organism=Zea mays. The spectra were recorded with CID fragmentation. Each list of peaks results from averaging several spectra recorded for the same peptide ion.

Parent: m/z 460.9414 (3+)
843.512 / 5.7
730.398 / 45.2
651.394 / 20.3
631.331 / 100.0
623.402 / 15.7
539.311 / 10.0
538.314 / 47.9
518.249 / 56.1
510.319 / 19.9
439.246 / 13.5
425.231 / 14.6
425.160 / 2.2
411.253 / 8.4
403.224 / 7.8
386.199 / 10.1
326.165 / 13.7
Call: LPDIVIVLDQQK 0.99
PTMs: none
Elemental formula: C63H109N15O19
Intensity explained: 98%
Cleavages seen: 7 of 11
Taxon: Zea mays
Order taken from the database: L1-D3, Q10-K12
Peak annotations:
843.512 / 5.7 "unknown"
730.398 / 45.2 "y6"
651.394 / 20.3 "b6"
631.331 / 100.0 "y5"
623.402 / 15.7 "a6"
539.311 / 10.0 "b5 13C"
538.314 / 47.9 "b5"
518.249 / 56.1 "y4"
510.319 / 19.9 "a5"
439.246 / 13.5 "b4"
425.231 / 14.6 "internal-PDIV"
425.160 / 2.2 "unknown"
411.253 / 8.4 "a4"
403.224 / 7.8 "y3"
386.199 / 10.1 "y3-NH3"
326.165 / 13.7 "b3"